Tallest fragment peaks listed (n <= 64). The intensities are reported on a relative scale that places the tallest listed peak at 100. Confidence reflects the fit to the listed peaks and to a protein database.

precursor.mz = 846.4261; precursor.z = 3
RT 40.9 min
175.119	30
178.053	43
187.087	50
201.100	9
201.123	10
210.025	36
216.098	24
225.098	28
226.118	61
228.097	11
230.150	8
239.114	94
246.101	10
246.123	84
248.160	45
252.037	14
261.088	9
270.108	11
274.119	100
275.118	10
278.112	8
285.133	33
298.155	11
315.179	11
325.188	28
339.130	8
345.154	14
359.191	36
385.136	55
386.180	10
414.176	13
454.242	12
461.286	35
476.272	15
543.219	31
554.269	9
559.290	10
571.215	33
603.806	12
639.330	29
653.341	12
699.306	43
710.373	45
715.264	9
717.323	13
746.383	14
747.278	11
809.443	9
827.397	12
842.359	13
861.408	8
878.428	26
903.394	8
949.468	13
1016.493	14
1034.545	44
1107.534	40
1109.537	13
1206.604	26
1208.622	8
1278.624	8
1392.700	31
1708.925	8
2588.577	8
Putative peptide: SWASLFHTSKPSSSPQVAYVETK
Reliability: 90%
Other possibilities: none found
Mods: none
Molecular formula: C115H173N29O36
Calculated mass: 2536.2598 Da
Precursor mass error: -1.3 ppm
Explained intensity: 36%
Backbone bonds with an ion: 10 of 22
Marked peaks:
y2	248.160
y4	476.272
y5	639.330
y6	710.373
y7	809.443
y9	1034.545
y11	1208.622
y13	1392.700
b2	274.119
b3	345.154
y2-H2O	230.150
y3-H2O	359.191
y12-NH3	1278.624
b4-H2O	414.176
a2	246.123
PQV internal	325.188
FHT internal	386.180
HTSK internal	454.242
PQVAY internal	559.290

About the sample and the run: Sample origin: Xenopus laevis. Conditions of this sample: material: oocyte lysate, cross-linked, size-exclusion void-volume fractions; time: stage II oocyte. Protease: trypsin. The peptides were measured on Q Exactive.